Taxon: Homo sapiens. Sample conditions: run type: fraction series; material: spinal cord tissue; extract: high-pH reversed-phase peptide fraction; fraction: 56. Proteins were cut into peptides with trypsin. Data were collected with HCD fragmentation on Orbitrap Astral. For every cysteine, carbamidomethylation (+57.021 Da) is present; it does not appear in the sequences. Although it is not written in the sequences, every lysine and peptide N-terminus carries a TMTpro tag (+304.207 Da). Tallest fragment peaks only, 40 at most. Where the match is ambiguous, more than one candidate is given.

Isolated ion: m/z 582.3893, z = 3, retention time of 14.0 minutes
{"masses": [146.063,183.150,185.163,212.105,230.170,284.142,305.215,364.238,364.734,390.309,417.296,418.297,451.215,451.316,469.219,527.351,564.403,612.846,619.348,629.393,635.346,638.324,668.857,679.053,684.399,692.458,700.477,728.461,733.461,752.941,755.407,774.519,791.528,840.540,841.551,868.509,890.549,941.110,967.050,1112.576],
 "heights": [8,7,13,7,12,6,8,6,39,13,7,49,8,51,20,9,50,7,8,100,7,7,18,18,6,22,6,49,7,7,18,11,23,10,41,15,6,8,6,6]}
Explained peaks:
m/z 451.316: y1
m/z 564.403: y2
m/z 692.458: y3
m/z 791.528: y4
m/z 418.297: b1
m/z 629.393: b3
m/z 728.461: b4
m/z 841.551: b5
m/z 305.215: whole tag
Candidate peptides:
1. LPNVLIVQLK (confidence 0.99)
Calculated monoisotopic mass: 1744.1472 Da | Mass error: -0.6 ppm | Intensity explained: 55% | Cleavages seen: 8 of 9 | Source protein: Ubiquitin carboxyl-terminal hydrolase 19 (USP19, O94966) | Location: 1099-1108 | Protein's organism: Homo sapiens | Observed mass: 1744.146 Da | Order taken from the database: P2-N3